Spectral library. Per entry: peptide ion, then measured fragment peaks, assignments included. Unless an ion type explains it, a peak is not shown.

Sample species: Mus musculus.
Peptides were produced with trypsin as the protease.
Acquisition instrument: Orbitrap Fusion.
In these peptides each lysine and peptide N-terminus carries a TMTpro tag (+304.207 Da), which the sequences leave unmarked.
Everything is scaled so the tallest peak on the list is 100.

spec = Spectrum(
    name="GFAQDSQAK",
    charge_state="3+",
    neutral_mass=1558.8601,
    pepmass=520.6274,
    ms2={305.216: (12, "intact tag"), 362.237: (22, "b1"), 451.321: (72, "y1"), 481.311: (25, "a2"), 509.306: (100, "b2"), 522.359: (56, "y2"), 552.349: (19, "a3"), 580.343: (49, "b3"), 633.393: (15, "y3-NH3"), 708.401: (13, "b4"), 823.427: (25, "b5")}
)
Match confidence: high

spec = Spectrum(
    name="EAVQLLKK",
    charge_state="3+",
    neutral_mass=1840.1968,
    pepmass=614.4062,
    ms2={299.172: (21, "AVQ internal"), 305.215: (64, "intact tag"), 406.264: (27, "a1"), 412.256: (16, "AVQL internal"), 434.259: (95, "b1"), 451.321: (93, "y1"), 477.301: (16, "a2"), 505.296: (100, "b2"), 555.401: (16, "y4 2+"), 576.368: (23, "a3"), 604.365: (92, "b3"), 619.430: (16, "y5 2+"), 695.951: (26, "b7 2+"), 704.481: (25, "y7 2+"), 732.424: (93, "b4"), 845.508: (97, "b5"), 883.625: (36, "y2"), 958.592: (52, "b6"), 996.708: (27, "y3"), 1109.793: (32, "y4"), 1237.852: (14, "y5"), 1336.926: (17, "y6")}
)
Match confidence: high